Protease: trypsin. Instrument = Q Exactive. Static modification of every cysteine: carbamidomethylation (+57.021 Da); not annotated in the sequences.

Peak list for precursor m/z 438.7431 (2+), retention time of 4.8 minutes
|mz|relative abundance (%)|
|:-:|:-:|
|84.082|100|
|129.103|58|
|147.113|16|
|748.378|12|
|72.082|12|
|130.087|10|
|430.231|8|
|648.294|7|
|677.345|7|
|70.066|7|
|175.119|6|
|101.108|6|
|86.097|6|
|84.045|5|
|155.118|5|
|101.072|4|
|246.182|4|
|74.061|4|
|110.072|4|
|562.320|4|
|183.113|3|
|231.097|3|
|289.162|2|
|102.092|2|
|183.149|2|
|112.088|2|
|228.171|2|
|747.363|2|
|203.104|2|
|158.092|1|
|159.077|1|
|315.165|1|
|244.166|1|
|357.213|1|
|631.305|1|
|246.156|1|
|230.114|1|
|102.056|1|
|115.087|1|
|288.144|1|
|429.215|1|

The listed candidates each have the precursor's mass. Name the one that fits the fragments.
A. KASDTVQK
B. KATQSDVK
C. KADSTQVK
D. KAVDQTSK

It is C, KADSTQVK. Totals of matched b and y ions: 3 for A, 5 for B, 7 for C and 3 for D.

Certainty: 99%
Annotation: y1 at 147.113, y2 at 246.182, y5 at 562.320, y6 at 677.345, y7 at 748.378, b3 at 315.165, b6 at 631.305, y1-18 at 129.103, y1-17 at 130.087, y2-18 at 228.171, y3-17 at 357.213, b2-17 at 183.113, a1 at 101.108, p-17^2 at 430.231, imm. V at 72.082, imm. T at 74.061, imm. Q-17 at 84.045, imm. K-17 at 84.082, imm. Q at 101.072